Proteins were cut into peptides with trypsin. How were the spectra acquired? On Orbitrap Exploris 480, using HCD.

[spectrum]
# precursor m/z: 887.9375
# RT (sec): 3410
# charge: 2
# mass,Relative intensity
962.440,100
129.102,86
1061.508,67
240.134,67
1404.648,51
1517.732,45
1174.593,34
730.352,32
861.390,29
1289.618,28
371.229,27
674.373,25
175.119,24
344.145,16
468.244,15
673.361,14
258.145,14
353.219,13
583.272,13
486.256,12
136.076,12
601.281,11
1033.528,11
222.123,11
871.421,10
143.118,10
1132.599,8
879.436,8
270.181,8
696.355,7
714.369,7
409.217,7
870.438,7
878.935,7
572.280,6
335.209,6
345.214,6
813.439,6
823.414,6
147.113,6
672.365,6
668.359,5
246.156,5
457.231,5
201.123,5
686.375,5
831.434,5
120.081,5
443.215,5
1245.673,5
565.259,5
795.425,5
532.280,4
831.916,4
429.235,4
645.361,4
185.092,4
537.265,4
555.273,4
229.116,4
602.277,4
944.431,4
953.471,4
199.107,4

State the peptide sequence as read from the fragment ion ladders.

Precursor record: m/z 887.9375 | charge 2+ | neutral mass 1773.860 Da.

y ladder, starting at 19.018 for water plus a proton, read from the C-terminus:
y1 175.119: +156.101 = R
y2 246.156: +71.037 = A
y3 409.217: +163.061 = Y
y4 572.280: +163.063 = Y
y6 730.352: +158.072 = a gap that fits A + S, or G + T (order open)
y7 861.390: +131.038 = M
y8 962.440: +101.050 = T
y9 1061.508: +99.068 = V
y10 1174.593: +113.085 = L/I
y11 1289.618: +115.025 = D
y12 1404.648: +115.030 = D
y13 1517.732: +113.084 = L/I
Intact peptide (MH+) less the final y ion: 257.14 = a gap that fits A + W, or E + K, or R + T (order open)

b ions in order from the N-terminus, measured from a proton (1.007):
b2 258.145: +257.138 = a gap that fits E + K, or R + T (order open)
b3 371.229: +113.084 = L/I
b4 486.256: +115.027 = D
b5 601.281: +115.025 = D
b6 714.369: +113.088 = L/I
b7 813.439: +99.070 = V

What the steps support is [257.138]LDDLVTM[158.072]YYAR; they leave the rest open. L is written for L/I.

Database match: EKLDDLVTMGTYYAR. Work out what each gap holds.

257.138 = EK (calculated 257.138)
158.072 = GT (calculated 158.069)
Peptide mass: 1773.861 Da (calculated).

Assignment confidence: 0.99
What each peak is: 136.076 [imm(Y)], 175.119 [y(1)], 201.123 [int. VT], 229.116 [int. LD], 240.134 [b(2)-H2O], 246.156 [y(2)], 258.145 [b(2)], 344.145 [int. LDD], 353.219 [b(3)-H2O], 371.229 [b(3)], 409.217 [y(3)], 429.235 [int. DLVT], 443.215 [int. DDLV], 457.231 [int. LDDL], 468.244 [b(4)-H2O], 486.256 [b(4)], 572.280 [y(4)], 583.272 [b(5)-H2O], 601.281 [b(5)], 686.375 [a(6)], 696.355 [b(6)-H2O], 714.369 [b(6)], 730.352 [y(6)], 795.425 [b(7)-H2O], 813.439 [b(7)], 823.414 [y(14) 2+], 861.390 [y(7)], 878.935 [precursor-H2O 2+], 879.436 [precursor-H2O 2+ 13C], 944.431 [y(8)-H2O], 962.440 [y(8)], 1061.508 [y(9)], 1174.593 [y(10)], 1289.618 [y(11)], 1404.648 [y(12)], 1517.732 [y(13)]